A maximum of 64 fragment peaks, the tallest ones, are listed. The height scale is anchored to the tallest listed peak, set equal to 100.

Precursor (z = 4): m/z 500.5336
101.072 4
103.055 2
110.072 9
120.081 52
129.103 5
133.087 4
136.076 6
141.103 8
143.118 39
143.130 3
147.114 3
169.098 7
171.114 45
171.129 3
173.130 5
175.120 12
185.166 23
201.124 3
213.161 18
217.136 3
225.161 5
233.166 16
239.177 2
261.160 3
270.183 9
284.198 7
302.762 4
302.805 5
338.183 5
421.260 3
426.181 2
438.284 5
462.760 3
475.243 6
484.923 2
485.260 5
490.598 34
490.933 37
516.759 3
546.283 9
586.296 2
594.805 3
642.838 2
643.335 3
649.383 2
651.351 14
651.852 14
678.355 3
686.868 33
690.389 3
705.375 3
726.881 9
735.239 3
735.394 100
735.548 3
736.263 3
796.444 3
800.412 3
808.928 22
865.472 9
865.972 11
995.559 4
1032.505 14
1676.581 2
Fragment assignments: 175.120: y1, 338.183: y2, 475.243: y3, 546.283: y4, 1032.505: y9, 516.759: y9++, 594.805: y10++, 651.351: y11++, 686.868: y12++, 735.394: y13++, 490.598: y13+++, 808.928: y14++, 865.472: y15++, 171.114: b2, 270.183: b3, 586.296: y10-NH3++, 642.838: y11-NH3++, 678.355: y12-NH3++, 726.881: y13-NH3++, 800.412: y14-NH3++, 143.118: a2, 141.103: internal-PA-CO, 169.098: internal-PA, 185.166: internal-VL-CO, 213.161: internal-VL, 233.166: internal-LF-CO, 261.160: internal-LF, 284.198: internal-AVL, 438.284: internal-PALR, 101.072: Q immonium, 110.072: H immonium, 120.081: F immonium, 136.076: Y immonium, 490.933: y13+++ isotope, 643.335: y11-NH3++ isotope, 651.852: y11++ isotope, 865.972: y15++ isotope
Sequence: VAVLFPALRPGGFQAHYR
Probability: 99%
Matched intensity: 87%
Bond coverage: 12 of 17
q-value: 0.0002
Source protein: Sequestosome-1 (Sqstm1, O08623)
Organism: Rattus norvegicus
Stretches of unproven order: V1-A2, P10-Q14

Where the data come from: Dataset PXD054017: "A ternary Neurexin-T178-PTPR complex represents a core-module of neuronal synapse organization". The study covers Mus musculus and Rattus norvegicus. Proteins were subjected to digestion with trypsin. Which fragmentation method? HCD.